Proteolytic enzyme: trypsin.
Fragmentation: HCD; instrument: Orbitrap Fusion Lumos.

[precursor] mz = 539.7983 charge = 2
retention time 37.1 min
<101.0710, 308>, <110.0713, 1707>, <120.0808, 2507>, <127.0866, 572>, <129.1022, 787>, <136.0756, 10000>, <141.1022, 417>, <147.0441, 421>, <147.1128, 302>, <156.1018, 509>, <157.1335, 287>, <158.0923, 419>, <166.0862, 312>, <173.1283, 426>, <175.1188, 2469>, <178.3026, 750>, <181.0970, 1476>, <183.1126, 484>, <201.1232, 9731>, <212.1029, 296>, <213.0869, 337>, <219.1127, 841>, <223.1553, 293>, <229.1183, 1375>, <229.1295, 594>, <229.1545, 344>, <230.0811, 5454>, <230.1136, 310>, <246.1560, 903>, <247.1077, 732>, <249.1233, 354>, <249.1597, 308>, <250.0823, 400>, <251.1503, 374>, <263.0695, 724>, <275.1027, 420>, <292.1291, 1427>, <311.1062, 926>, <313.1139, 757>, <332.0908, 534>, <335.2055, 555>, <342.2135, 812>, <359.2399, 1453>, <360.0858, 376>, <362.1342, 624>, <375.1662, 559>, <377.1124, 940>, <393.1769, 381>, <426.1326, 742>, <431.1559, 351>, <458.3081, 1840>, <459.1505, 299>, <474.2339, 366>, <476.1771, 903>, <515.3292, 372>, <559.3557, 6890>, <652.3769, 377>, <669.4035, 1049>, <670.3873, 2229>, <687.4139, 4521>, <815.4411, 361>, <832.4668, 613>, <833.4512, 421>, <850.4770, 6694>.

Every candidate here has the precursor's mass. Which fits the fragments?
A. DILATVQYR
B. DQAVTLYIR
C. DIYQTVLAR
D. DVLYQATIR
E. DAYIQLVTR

C, DIYQTVLAR. How many b and y ions match? 3 for A, 1 for B, 8 for C, 1 for D and 1 for E.

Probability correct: 99%
Annotation: immonium Y at 136.0756, a2 at 201.1232, y5 at 559.3557, y7 at 850.4770, y6 at 687.4139, y1 at 175.1188, y6-NH3 at 670.3873, y4 at 458.3081, y3 at 359.2399, int YQ at 292.1291, b2 at 229.1183, y6-H2O at 669.4035, y2 at 246.1560, y3-NH3 at 342.2135, y7-H2O at 832.4668, y2-NH3 at 229.1295, int YQT-H2O at 375.1662, y6-H2O++ at 335.2055, y1-NH3 at 158.0923, int YQT at 393.1769, int QT at 230.1136, immonium Q at 101.0710, int QT-H2O at 212.1029